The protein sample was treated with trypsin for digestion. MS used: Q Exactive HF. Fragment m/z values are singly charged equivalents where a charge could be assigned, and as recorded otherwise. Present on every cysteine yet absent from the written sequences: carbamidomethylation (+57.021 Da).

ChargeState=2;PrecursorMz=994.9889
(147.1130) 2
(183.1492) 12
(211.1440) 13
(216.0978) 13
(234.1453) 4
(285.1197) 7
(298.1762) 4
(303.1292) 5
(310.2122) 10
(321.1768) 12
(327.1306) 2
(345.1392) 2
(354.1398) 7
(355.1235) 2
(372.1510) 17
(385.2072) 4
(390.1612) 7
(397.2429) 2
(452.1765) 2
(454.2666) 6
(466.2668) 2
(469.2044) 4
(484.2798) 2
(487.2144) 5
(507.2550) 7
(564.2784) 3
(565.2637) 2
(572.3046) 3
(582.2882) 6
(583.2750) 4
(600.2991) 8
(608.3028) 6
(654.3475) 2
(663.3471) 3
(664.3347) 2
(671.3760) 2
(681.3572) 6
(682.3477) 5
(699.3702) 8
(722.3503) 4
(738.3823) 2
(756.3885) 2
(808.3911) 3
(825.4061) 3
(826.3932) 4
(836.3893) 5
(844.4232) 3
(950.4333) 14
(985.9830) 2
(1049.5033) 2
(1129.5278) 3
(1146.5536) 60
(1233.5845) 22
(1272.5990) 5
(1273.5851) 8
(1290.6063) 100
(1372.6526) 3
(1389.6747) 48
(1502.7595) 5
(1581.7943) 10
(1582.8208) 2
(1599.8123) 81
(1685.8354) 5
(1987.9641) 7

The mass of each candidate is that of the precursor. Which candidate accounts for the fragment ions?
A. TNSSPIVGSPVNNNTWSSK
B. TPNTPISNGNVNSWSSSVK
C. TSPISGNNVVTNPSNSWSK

TNSSPIVGSPVNNNTWSSK, listed as A.

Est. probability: 0.99
Identified fragments: {"y12": 1290.6063, "y15": 1599.8123, "y10": 1146.5536, "y13": 1389.6747, "y11": 1233.5845, "b4-H2O": 372.1510, "y8": 950.4333, "b2": 216.0978, "int(PI)": 211.1440, "y3": 321.1768, "int(PI-CO)": 183.1492, "y15-H2O": 1581.7943, "int(PIV)": 310.2122, "b6": 600.2991, "y12-NH3": 1273.5851, "b7": 699.3702, "b3-H2O": 285.1197, "b4": 390.1612, "y4": 507.2550, "b6-H2O": 582.2882, "b7-H2O": 681.3572, "y5": 608.3028, "int(PIVGS)": 454.2666, "y7": 836.3893, "b3": 303.1292, "y12-H2O": 1272.5990, "b5": 487.2144, "y14": 1502.7595, "y6": 722.3503, "y2": 234.1453, "int(SPI)": 298.1762, "b5-H2O": 469.2044, "int(SSPI)": 385.2072, "b9-NH3": 826.3932, "b6-NH3": 583.2750, "y13-NH3": 1372.6526, "y10-NH3": 1129.5278, "b9-H2O": 825.4061, "a6": 572.3046, "y10-NH3²⁺": 565.2637, "b8-H2O": 738.3823, "int(SPIV)": 397.2429, "a7": 671.3760, "y1": 147.1130, "precursor-H2O²⁺": 985.9830, "y9": 1049.5033, "b8": 756.3885}